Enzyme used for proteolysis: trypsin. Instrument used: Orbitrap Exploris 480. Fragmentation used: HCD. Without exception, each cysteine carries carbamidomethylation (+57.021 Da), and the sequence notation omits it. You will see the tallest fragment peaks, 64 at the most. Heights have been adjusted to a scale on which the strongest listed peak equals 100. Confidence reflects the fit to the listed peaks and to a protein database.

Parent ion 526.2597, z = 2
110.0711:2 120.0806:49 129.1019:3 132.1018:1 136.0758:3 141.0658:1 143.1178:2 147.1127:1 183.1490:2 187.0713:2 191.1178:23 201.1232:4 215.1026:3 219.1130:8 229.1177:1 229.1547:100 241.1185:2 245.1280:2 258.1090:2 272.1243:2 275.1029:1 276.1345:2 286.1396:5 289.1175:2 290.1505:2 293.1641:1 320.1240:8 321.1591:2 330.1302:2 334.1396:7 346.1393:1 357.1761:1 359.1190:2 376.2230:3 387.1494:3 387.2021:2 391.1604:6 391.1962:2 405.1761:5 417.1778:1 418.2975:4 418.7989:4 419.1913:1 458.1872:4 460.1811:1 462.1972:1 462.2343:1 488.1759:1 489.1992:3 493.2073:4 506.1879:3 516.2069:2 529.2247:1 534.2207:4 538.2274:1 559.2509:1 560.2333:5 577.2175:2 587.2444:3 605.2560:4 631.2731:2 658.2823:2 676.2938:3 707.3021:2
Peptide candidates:
#1 AFGDVDAFPL (98%)
Elemental formula: C50H70N10O15
Calculated monoisotopic mass: 1050.5022 Da
Intensity explained: 72%
Bonds covered: 7 of 9
Neutral mass: 1050.505 Da
Stretches of unproven order: A1-F2, V5-D6
Peak assignments:
y_1	132.1018
y_2	229.1547
y_3	376.2230
b_2	219.1130
b_3	276.1345
b_4	391.1604
b_6	605.2560
b_7	676.2938
b_6-H2O	587.2444
b_7-H2O	658.2823
a_2	191.1178
int DA	187.0713
int DV	215.1026
int FP	245.1280
int GDV	272.1243
int VDA	286.1396
int FGD	320.1240
int DVD	330.1302
int DAF	334.1396
int GDVD	387.1494
int FGDV	419.1913
imm. F	120.0806